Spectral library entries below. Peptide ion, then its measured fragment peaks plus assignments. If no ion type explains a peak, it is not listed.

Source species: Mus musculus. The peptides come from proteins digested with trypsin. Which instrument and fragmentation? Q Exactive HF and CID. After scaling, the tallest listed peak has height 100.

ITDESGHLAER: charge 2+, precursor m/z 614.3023
mass = 304.162, int = 6, ann = y2; mass = 312.157, int = 2, ann = b3-18; mass = 313.171, int = 3, ann = y5^2+
mass = 330.166, int = 5, ann = b3; mass = 346.124, int = 9, ann = internal TDE; mass = 375.197, int = 14, ann = y3
mass = 431.215, int = 7, ann = a4; mass = 441.197, int = 2, ann = b4-18; mass = 449.727, int = 6, ann = y8^2+
mass = 459.210, int = 5, ann = b4; mass = 488.284, int = 23, ann = y4; mass = 557.759, int = 38, ann = y10^2+
mass = 605.300, int = 5, ann = p-18^2+; mass = 608.319, int = 3, ann = y5-17; mass = 625.342, int = 22, ann = y5
mass = 682.363, int = 34, ann = y6; mass = 740.317, int = 11, ann = b7; mass = 751.383, int = 6, ann = y7-18
mass = 752.367, int = 3, ann = y7-17; mass = 769.395, int = 57, ann = y7; mass = 825.412, int = 3, ann = a8
mass = 853.404, int = 3, ann = b8; mass = 880.429, int = 5, ann = y8-18; mass = 898.441, int = 24, ann = y8
mass = 924.449, int = 2, ann = b9; mass = 1013.466, int = 100, ann = y9; mass = 1096.501, int = 6, ann = y10-18
mass = 1114.513, int = 29, ann = y10; mass = 1227.595, int = 75, ann = p
Match probability: 0.99

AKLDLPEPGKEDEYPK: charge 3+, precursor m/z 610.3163
mass = 244.168, int = 12, ann = y2; mass = 407.230, int = 12, ann = y3; mass = 439.252, int = 9, ann = internal LDLP
mass = 527.245, int = 23, ann = internal PGKED; mass = 531.758, int = 34, ann = y9^2+; mass = 541.333, int = 40, ann = b5
mass = 604.316, int = 10, ann = p-18^3+; mass = 636.282, int = 19, ann = y11-17^2+; mass = 644.803, int = 31, ann = y11^2+
mass = 651.297, int = 21, ann = y5; mass = 701.356, int = 10, ann = y12^2+; mass = 758.865, int = 43, ann = y13^2+
mass = 767.433, int = 17, ann = b7; mass = 780.343, int = 35, ann = y6; mass = 908.436, int = 14, ann = y7
mass = 1062.508, int = 36, ann = y9; mass = 1288.612, int = 18, ann = y11; mass = 1293.664, int = 15, ann = b12
mass = 1629.796, int = 100, ann = y14; mass = 1757.893, int = 39, ann = y15
Match probability: 0.99

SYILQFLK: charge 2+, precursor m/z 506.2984
mass = 223.108, int = 43, ann = a2; mass = 251.106, int = 8, ann = b2; mass = 381.249, int = 13, ann = y6^2+
mass = 389.220, int = 7, ann = internal LQF; mass = 407.265, int = 30, ann = y3; mass = 517.316, int = 9, ann = y4-18
mass = 518.301, int = 23, ann = y4-17; mass = 535.326, int = 57, ann = y4; mass = 648.408, int = 100, ann = y5
mass = 761.493, int = 31, ann = y6
Match probability: 0.99